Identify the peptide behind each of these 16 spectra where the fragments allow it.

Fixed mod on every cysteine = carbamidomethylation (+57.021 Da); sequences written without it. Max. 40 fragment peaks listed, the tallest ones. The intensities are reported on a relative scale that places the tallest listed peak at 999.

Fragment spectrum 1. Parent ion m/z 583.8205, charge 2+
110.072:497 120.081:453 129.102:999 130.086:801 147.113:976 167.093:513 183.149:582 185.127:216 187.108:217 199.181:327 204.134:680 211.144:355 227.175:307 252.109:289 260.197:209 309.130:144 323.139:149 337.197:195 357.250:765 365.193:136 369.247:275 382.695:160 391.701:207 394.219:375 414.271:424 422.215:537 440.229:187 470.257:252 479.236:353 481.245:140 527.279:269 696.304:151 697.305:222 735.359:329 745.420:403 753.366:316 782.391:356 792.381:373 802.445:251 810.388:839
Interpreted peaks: none made
Ranking: unknown

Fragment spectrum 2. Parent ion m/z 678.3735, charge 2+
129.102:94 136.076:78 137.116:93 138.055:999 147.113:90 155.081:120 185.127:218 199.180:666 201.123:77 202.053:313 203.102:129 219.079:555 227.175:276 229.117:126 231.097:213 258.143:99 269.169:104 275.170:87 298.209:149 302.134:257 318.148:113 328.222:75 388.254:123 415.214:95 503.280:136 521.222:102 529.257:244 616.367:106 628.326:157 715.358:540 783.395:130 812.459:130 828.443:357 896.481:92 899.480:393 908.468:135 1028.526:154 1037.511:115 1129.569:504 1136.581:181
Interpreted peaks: 185.127 -> y1 | 529.257 -> y4 | 628.326 -> y5 | 715.358 -> y6 | 828.443 -> y7 | 899.480 -> y8 | 1028.526 -> y9 | 1129.569 -> y10 | 227.175 -> b2 | 328.222 -> b3 | 199.180 -> a2 | 201.123 -> internal-LS | 203.102 -> internal-TE-CO | 231.097 -> internal-TE | 302.134 -> internal-TEA
Ranking:
- LITEALSVSQER(+10.01) - 99%

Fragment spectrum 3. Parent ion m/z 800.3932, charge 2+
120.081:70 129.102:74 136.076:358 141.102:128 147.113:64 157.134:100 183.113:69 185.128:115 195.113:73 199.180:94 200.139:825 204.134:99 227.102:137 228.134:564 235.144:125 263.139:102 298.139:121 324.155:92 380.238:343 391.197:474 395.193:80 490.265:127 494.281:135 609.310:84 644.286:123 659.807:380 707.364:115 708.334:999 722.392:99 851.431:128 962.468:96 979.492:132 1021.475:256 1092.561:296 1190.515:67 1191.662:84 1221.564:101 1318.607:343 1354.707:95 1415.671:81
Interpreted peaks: 147.113 -> y1 | 204.134 -> y2 | 1221.564 -> y11 | 1318.607 -> y12 | 659.807 -> y12(2+) | 1415.671 -> y13 | 708.334 -> y13(2+) | 185.128 -> b2 | 129.102 -> y1-H2O | 157.134 -> a2 | 120.081 -> immonium F | 136.076 -> immonium Y
Ranking:
- IAPPEAPVTGYMFGK with a sodium ion in place of a proton (+21.982 Da) (unlocalised) - 40%

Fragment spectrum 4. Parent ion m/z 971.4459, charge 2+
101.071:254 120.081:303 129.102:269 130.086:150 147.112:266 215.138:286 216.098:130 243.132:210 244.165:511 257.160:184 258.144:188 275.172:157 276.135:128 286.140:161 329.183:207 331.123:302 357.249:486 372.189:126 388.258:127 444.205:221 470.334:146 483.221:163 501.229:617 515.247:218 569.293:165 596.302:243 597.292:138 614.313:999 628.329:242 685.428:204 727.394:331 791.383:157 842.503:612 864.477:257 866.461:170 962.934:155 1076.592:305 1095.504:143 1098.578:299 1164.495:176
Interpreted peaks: 147.112 -> y1 | 275.172 -> y2 | 388.258 -> y3 | 791.383 -> b6 | 1164.495 -> b9 | 129.102 -> y1-H2O | 130.086 -> y1-NH3 | 257.160 -> y2-H2O | 258.144 -> y2-NH3 | 962.934 -> parent-NH3(2+) | 101.071 -> immonium Q | 120.081 -> immonium F
Ranking:
- RVFCVEEEDSESSLQK - 90%

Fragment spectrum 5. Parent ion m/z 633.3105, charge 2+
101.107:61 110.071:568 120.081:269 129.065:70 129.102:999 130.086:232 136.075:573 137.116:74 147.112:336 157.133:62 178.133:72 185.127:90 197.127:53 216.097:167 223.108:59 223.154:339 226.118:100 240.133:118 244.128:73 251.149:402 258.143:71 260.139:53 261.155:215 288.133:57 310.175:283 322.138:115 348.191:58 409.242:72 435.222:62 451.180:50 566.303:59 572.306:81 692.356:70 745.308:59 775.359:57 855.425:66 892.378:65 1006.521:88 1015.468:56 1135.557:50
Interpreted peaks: 147.112 -> y1 | 261.155 -> y2 | 1015.468 -> y8 | 251.149 -> b2 | 745.308 -> b6 | 892.378 -> b7 | 129.102 -> y1-H2O | 130.086 -> y1-NH3 | 244.128 -> y2-NH3 | 223.154 -> a2 | 101.107 -> immonium K | 110.071 -> immonium H | 120.081 -> immonium F | 136.075 -> immonium Y
Ranking:
- HLTYN(+0.98)DFINK - 90%

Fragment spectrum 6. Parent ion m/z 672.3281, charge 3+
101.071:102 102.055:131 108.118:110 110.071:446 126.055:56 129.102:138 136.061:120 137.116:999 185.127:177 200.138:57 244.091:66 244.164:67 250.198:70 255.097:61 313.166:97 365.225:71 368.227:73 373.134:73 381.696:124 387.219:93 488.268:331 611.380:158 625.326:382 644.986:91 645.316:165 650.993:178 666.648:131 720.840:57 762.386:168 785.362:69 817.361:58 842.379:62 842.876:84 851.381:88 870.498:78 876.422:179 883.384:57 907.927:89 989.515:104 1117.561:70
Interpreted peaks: 185.127 -> y1 | 387.219 -> y3 | 488.268 -> y4 | 625.326 -> y5 | 313.166 -> y5(2+) | 762.386 -> y6 | 381.696 -> y6(2+) | 876.422 -> y7 | 989.515 -> y8 | 1117.561 -> y9 | 883.384 -> y14(2+) | 250.198 -> b2 | 365.225 -> b3 | 817.361 -> y13-NH3(2+) | 650.993 -> parent-CH4SO(3+) | 666.648 -> parent-NH3(3+) | 244.091 -> internal-DQ | 373.134 -> internal-DQE | 101.071 -> immonium Q | 102.055 -> immonium E | 110.071 -> immonium H
Ranking:
- K(+8.01)LDQEM(+15.99)EQLNHHTTTR(+10.01) - 99%

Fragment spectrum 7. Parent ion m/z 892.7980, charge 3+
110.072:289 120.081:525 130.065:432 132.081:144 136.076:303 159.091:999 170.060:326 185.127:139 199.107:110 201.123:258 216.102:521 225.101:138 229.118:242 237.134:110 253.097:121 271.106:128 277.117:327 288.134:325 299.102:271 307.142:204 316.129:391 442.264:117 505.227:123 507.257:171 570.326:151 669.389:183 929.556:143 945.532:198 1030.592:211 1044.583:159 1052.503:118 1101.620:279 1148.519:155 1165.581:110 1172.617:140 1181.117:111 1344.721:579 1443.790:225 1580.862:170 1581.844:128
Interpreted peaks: 185.127 -> y1 | 442.264 -> y4 | 570.326 -> y5 | 669.389 -> y6 | 929.556 -> y8 | 1030.592 -> y9 | 1101.620 -> y10 | 1344.721 -> y12 | 1443.790 -> y13 | 1580.862 -> y14 | 945.532 -> y17(2+) | 1044.583 -> y19(2+) | 1181.117 -> y22(2+) | 316.129 -> b2 | 1172.617 -> y22-NH3(2+) | 288.134 -> a2 | 199.107 -> internal-PT | 201.123 -> internal-SL | 237.134 -> internal-HV | 110.072 -> immonium H | 120.081 -> immonium F | 159.091 -> immonium W
Ranking:
- WEEGSPTPVLHVGWATFLVQSLGR(+10.01) - 99%

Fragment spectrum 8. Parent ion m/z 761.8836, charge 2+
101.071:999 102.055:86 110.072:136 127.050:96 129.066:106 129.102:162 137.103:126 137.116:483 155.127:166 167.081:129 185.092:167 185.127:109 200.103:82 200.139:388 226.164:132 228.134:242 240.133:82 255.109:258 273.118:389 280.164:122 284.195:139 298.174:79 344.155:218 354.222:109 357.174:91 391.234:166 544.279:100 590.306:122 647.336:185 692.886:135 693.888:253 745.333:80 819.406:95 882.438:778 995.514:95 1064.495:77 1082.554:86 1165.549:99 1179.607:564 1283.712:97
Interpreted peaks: 155.127 -> y1 | 354.222 -> y3 | 882.438 -> y8 | 995.514 -> y9 | 1082.554 -> y10 | 1179.607 -> y11 | 590.306 -> y11(2+) | 273.118 -> b3 | 344.155 -> b4 | 137.116 -> y1-H2O | 127.050 -> b2-H2O | 255.109 -> b3-H2O | 280.164 -> internal-PSL-H2O | 298.174 -> internal-PSL | 101.071 -> immonium Q | 102.055 -> immonium E
Ranking:
- GSQAPSLPNTSEAQK(+8.01) - 98%

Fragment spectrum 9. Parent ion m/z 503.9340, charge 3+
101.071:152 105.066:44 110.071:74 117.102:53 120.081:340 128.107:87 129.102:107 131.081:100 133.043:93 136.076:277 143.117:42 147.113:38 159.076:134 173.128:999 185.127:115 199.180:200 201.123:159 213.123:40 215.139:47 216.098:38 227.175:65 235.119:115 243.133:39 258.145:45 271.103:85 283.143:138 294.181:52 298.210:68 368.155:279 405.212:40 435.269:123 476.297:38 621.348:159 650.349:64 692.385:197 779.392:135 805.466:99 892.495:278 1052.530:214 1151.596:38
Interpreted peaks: 185.127 -> y1 | 298.210 -> y2 | 435.269 -> y3 | 621.348 -> y4 | 692.385 -> y5 | 805.466 -> y6 | 892.495 -> y7 | 1052.530 -> y8 | 1151.596 -> y9 | 201.123 -> b2 | 173.128 -> a2 | 131.081 -> internal-SA-CO | 159.076 -> internal-SA | 258.145 -> internal-VSA | 110.071 -> immonium H | 133.043 -> immonium C(cam)
Ranking:
- TVSAVCSLAWHIR(+10.01) - 99%

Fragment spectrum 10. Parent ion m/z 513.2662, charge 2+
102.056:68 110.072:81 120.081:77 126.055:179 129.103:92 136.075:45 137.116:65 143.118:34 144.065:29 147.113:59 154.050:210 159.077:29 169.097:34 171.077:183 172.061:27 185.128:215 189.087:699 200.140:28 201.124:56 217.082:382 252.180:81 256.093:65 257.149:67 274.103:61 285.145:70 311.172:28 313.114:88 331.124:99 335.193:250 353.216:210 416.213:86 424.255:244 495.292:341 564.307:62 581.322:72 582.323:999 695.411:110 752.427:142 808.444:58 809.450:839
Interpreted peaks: 185.128 -> y1 | 353.216 -> y3 | 424.255 -> y4 | 495.292 -> y5 | 582.323 -> y6 | 695.411 -> y7 | 752.427 -> y8 | 809.450 -> y9 | 217.082 -> b2 | 274.103 -> b3 | 331.124 -> b4 | 564.307 -> y6-H2O | 256.093 -> b3-H2O | 313.114 -> b4-H2O | 189.087 -> a2 | 159.077 -> internal-SA | 169.097 -> internal-AP | 201.124 -> internal-LS | 311.172 -> internal-AAPA | 102.056 -> immonium E
Ranking:
- SEGGLSAAPAR(+10.01) - 99%

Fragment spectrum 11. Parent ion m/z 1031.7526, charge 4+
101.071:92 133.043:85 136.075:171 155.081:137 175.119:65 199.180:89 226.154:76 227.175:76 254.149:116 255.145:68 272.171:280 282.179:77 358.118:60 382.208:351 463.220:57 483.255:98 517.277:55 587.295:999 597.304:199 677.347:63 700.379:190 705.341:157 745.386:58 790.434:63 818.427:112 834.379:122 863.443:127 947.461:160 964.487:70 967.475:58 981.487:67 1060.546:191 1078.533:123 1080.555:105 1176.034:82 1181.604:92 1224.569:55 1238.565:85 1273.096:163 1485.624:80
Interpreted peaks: 175.119 -> y1 | 272.171 -> y2 | 587.295 -> y5 | 700.379 -> y6 | 863.443 -> y7 | 964.487 -> y8 | 1078.533 -> y10 | 1238.565 -> y11 | 1485.624 -> y13 | 1176.034 -> y21(2+) | 1224.569 -> y22(2+) | 1273.096 -> y23(2+) | 227.175 -> b2 | 705.341 -> b6 | 818.427 -> b7 | 981.487 -> b8 | 1080.555 -> b9 | 1181.604 -> b10 | 255.145 -> y2-NH3 | 947.461 -> y8-NH3 | 199.180 -> a2 | 677.347 -> a6 | 790.434 -> a7 | 382.208 -> internal-GVQP | 463.220 -> internal-LEGY | 517.277 -> internal-PPPPQ | 101.071 -> immonium Q | 133.043 -> immonium C(cam) | 136.075 -> immonium Y
Ranking:
- LLEGYEIYVTP(+15.99)GVQPPPPQMGEIISCCGGTYLPSMPR as its M+1 isotope - 95%

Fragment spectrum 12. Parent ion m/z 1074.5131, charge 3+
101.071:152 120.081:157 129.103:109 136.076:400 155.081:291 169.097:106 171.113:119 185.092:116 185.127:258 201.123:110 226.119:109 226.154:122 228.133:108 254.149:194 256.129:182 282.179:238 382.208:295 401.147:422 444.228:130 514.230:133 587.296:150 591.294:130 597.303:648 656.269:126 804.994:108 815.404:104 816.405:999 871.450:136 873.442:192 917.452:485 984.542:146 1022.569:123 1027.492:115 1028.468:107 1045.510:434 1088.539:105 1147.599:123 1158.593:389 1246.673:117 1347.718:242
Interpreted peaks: 185.127 -> y1 | 444.228 -> y3 | 591.294 -> y4 | 816.405 -> y6 | 917.452 -> y7 | 1045.510 -> y8 | 1158.593 -> y9 | 171.113 -> b2 | 1027.492 -> y8-H2O | 256.129 -> internal-SPA | 401.147 -> internal-PMGD | 514.230 -> internal-PMGDI | 101.071 -> immonium Q | 120.081 -> immonium F
Ranking:
- VASSSSGNNFLSGSPASPMGDILQTPQFQMR(+10.01) - 90%

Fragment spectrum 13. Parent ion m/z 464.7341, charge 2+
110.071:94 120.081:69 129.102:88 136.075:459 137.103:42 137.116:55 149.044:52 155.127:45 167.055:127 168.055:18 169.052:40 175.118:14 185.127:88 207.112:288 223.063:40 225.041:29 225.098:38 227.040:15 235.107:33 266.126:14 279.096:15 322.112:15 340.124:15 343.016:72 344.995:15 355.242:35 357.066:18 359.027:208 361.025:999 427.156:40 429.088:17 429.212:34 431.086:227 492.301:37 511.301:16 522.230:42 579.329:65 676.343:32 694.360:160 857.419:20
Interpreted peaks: 155.127 -> y1 | 355.242 -> y3 | 492.301 -> y4 | 579.329 -> y5 | 694.360 -> y6 | 857.419 -> y7 | 429.212 -> y7(2+) | 235.107 -> b2 | 137.116 -> y1-H2O | 676.343 -> y6-H2O | 207.112 -> a2 | 322.112 -> internal-DSH-H2O | 340.124 -> internal-DSH | 427.156 -> internal-DSHS | 110.071 -> immonium H | 136.075 -> immonium Y
Ranking:
- AYDSHSLK(+8.01) - 99%

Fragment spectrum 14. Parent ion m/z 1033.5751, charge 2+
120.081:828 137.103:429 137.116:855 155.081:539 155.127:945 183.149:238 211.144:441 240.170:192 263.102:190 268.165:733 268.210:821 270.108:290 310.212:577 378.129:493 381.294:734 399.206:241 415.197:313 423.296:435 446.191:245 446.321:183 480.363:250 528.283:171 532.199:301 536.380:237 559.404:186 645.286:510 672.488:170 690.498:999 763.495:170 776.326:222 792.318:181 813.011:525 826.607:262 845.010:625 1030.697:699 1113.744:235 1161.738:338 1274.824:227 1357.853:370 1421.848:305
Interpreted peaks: 155.127 -> y1 | 268.210 -> y2 | 381.294 -> y3 | 480.363 -> y4 | 690.498 -> y6 | 826.607 -> y7 | 1030.697 -> y9 | 1161.738 -> y10 | 1274.824 -> y11 | 1421.848 -> y12 | 845.010 -> y15(2+) | 263.102 -> b2 | 378.129 -> b3 | 532.199 -> b5 | 645.286 -> b6 | 792.318 -> b7 | 137.116 -> y1-H2O | 1357.853 -> y12-CH4SO | 813.011 -> y15-CH4SO(2+) | 155.081 -> internal-PG | 183.149 -> internal-PL-CO | 211.144 -> internal-PL | 268.165 -> internal-PGL | 270.108 -> internal-DPG | 310.212 -> internal-PLV | 415.197 -> internal-PGLM(+15.99) | 423.296 -> internal-PLVL | 446.321 -> internal-K(+8.01)PLV | 528.283 -> internal-PGLM(+15.99)L | 536.380 -> internal-PLVLL | 120.081 -> immonium F
Ranking:
- FDDPGLM(+15.99)LMGFK(+8.01)PLVLLK(+8.01) - 98%

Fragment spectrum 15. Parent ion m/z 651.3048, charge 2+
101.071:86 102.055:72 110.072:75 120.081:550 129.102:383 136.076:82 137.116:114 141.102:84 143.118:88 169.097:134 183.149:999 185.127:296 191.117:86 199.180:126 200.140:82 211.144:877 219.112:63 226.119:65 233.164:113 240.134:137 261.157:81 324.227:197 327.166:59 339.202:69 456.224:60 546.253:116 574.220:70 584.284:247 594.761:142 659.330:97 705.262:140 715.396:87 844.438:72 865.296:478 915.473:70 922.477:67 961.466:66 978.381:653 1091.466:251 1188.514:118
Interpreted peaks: 185.127 -> y1 | 574.220 -> y4 | 705.262 -> y5 | 865.296 -> y6 | 978.381 -> y7 | 1091.466 -> y8 | 1188.514 -> y9 | 594.761 -> y9(2+) | 211.144 -> b2 | 324.227 -> b3 | 183.149 -> a2
Ranking:
- IPIICMCNDR(+10.01) - 99%

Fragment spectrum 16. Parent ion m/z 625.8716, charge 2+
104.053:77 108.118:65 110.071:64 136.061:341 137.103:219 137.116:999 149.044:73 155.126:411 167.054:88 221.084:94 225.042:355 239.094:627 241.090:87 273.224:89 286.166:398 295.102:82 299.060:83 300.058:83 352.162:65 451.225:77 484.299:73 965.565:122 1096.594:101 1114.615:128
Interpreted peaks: 155.126 -> y1 | 286.166 -> y2 | 484.299 -> y4 | 1114.615 -> y9 | 273.224 -> b2 | 965.565 -> b8 | 1096.594 -> b9 | 137.116 -> y1-H2O | 451.225 -> internal-HDVV | 104.053 -> immonium M | 110.071 -> immonium H
Ranking:
- K(+8.01)K(+8.01)IEHDVVMK(+8.01) - 99%

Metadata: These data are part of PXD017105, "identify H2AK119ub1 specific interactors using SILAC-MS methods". Sample from Homo sapiens. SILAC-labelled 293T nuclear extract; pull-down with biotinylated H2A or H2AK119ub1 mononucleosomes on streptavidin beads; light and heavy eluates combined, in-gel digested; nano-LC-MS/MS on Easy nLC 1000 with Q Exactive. Sample details: strain: HEK293T; material: nuclear extract pull-down; extract: mononucleosome pull-down, in-gel digest; bait: H2AK119ub1 mononucleosome and unmodified H2A mononucleosome mixed. The protease used was trypsin. Acquisition: HCD on Q Exactive.